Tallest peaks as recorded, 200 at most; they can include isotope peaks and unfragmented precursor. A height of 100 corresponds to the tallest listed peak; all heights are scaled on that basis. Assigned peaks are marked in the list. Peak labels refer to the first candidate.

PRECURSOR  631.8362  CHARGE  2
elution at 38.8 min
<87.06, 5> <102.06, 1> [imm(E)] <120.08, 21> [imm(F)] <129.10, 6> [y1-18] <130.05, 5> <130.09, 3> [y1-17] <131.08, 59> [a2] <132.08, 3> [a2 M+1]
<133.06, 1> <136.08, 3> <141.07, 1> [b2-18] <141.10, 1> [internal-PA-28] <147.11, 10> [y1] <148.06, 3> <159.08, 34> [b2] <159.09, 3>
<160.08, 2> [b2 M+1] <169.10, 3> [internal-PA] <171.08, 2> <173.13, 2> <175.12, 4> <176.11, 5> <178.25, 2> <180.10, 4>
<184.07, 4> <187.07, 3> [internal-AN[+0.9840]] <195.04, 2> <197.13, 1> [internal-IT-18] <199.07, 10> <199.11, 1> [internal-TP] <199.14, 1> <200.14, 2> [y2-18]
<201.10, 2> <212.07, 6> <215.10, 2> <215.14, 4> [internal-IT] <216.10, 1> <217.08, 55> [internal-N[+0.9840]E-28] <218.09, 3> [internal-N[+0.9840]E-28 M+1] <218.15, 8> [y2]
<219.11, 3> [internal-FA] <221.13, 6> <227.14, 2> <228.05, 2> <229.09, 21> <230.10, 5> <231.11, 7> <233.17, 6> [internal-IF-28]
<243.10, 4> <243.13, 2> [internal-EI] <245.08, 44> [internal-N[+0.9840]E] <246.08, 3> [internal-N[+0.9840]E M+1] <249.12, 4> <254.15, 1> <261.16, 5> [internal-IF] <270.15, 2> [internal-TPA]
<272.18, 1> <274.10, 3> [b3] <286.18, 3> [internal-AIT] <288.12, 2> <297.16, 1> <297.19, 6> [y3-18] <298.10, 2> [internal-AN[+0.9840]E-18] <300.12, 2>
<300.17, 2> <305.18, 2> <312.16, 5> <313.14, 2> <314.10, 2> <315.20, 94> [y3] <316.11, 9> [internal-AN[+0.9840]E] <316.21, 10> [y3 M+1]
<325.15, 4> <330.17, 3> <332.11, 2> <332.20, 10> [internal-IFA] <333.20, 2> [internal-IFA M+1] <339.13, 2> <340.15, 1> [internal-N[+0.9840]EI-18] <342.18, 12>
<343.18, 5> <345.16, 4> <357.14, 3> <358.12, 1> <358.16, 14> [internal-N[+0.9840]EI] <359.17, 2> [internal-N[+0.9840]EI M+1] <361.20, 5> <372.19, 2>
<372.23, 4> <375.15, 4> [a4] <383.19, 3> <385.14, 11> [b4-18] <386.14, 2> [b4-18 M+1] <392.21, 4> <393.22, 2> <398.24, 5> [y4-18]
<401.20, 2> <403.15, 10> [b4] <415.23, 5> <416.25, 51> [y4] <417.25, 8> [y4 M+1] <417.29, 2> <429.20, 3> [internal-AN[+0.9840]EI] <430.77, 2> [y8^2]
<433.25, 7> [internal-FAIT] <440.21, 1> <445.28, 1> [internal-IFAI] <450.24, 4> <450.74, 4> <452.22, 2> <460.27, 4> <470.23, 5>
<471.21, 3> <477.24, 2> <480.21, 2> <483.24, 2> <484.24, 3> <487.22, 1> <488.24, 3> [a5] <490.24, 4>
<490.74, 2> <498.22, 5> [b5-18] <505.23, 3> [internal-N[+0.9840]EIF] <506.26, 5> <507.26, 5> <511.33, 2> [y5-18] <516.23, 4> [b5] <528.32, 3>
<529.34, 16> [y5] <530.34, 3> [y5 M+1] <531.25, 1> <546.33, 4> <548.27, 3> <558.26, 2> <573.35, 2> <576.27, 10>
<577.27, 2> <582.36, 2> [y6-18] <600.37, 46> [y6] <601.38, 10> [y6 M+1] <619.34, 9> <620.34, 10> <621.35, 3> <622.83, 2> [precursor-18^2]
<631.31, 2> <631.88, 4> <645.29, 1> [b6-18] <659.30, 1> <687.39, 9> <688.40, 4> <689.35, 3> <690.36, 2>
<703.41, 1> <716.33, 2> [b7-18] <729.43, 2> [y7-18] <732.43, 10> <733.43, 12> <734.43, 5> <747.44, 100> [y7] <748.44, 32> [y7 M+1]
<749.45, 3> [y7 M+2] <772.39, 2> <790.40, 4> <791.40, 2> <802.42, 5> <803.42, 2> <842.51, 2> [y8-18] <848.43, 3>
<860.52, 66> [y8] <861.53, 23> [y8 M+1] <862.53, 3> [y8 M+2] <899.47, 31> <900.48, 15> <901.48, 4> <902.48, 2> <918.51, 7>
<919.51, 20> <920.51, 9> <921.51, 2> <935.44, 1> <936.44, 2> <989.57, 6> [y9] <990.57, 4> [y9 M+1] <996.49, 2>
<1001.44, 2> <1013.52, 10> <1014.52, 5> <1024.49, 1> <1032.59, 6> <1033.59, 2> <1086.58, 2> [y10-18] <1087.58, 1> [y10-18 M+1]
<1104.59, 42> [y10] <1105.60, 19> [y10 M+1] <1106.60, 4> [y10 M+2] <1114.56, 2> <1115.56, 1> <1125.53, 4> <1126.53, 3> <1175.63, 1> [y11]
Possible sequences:
1. SAN[+0.9840]EIFAITPAK (firm)
Elemental formula: C57H91N13O19; Calculated mass: 1261.6554 Da; Explained intensity: 66%; Cleavages seen: 11 of 11; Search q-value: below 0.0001; Observed mass: 1261.658 Da; Order taken from the database: none

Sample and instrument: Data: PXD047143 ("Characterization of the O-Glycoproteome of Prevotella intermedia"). This one is from Prevotella intermedia ATCC 25611 = DSM 20706. Conditions of this sample: strain: ATCC 25611. The protease used was trypsin. For these measurements the instrument was Orbitrap Fusion Lumos.